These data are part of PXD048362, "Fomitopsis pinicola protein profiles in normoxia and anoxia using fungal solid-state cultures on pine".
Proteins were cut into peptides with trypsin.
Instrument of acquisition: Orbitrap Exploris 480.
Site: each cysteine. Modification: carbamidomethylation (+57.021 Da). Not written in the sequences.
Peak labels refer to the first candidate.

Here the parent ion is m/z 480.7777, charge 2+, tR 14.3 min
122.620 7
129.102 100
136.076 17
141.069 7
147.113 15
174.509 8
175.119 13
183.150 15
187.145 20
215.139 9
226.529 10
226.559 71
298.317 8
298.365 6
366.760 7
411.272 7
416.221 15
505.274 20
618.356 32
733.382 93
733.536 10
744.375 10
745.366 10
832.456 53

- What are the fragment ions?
  175.119 -> y1; 505.274 -> y5; 618.356 -> y6; 733.382 -> y7; 832.456 -> y8

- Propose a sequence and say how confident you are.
  KVDITAGTR
How sure: very high, 99%

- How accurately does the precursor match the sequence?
  Theory gives m/z 480.7773; the error is then +0.9 ppm.

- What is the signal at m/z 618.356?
  At m/z 618.356: y6, corresponding to the last 6 residues (ITAGTR), charge 1+.

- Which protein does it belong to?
  Aldehyde dehydrogenase (DAEQUDRAFT_743617, A0A165SW19, Daedalea quercina), residues 208 to 216 (shared; other genes: 1).

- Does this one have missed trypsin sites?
  Number missed: 1, directly after K1.